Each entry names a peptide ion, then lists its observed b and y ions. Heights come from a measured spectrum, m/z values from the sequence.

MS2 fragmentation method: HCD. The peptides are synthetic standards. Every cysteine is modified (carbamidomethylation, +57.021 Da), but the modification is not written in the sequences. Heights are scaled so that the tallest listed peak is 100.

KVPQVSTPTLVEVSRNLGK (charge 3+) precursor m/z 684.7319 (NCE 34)
147.113|27% y1
204.134|29% y2
228.171|29% b2
294.185|7% y5^2+
317.218|7% y3
387.235|10% y7^2+
431.261|5% y4
451.756|17% y8^2+
453.282|2% b4
501.291|24% y9^2+
552.350|2% b5
557.833|12% y10^2+
587.362|10% y5
608.356|5% y11^2+
639.382|5% b6
656.883|85% y12^2+
674.394|49% y6
707.407|22% y13^2+
740.430|15% b7
750.923|59% y14^2+
773.463|56% y7
800.457|78% y15^2+
811.467|2% b15^2+
864.486|24% y16^2+
902.505|100% y8
913.013|68% y17^2+
938.531|15% b9
962.547|5% y18^2+
1001.574|59% y9
1051.615|15% b10
1114.658|15% y10
1215.706|10% y11
1312.758|63% y12
1413.806|10% y13
1500.838|22% y14
1599.906|12% y15

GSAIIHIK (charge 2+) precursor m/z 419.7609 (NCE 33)
145.061|29% b2
147.113|41% y1
216.098|13% b3
255.674|3% y4^2+
260.197|31% y2
312.216|9% y5^2+
329.182|9% b4
347.734|9% y6^2+
391.250|5% y7^2+
397.256|75% y3
510.340|100% y4
579.325|4% b6
623.424|61% y5
694.461|46% y6

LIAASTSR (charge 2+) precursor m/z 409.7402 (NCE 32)
175.119|8% y1
227.175|11% b2
262.151|1% y2
298.213|2% b3
363.199|2% y3
450.231|9% y4
521.268|16% y5
592.305|100% y6
705.389|7% y7

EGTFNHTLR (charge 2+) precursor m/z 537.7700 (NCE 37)
175.119|100% y1
187.071|19% b2
263.658|15% y4^2+
288.203|24% y2
320.680|20% y5^2+
389.251|59% y3
394.214|20% y6^2+
473.249|17% y8^2+
526.310|90% y4
640.353|71% y5
787.421|47% y6
888.469|26% y7

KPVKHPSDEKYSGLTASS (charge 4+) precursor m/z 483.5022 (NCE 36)
106.050|100% y1
193.082|38% y2
226.155|5% b2
295.692|2% b5^2+
325.223|11% b3
387.735|3% b7^2+
437.235|2% b11^3+
445.248|7% b8^2+
453.318|8% b4
466.245|3% b12^3+
485.253|4% b13^3+
509.769|6% b9^2+
522.947|7% b14^3+
556.630|6% b15^3+
569.285|3% y16^3+
573.817|6% b10^2+
580.309|9% b16^3+
590.377|10% b5
609.320|3% b17^3+
655.349|4% b11^2+
698.865|3% b12^2+
727.375|4% b13^2+
783.917|5% b14^2+
834.441|3% b15^2+
869.960|2% b16^2+
889.489|2% b8
1018.532|2% b9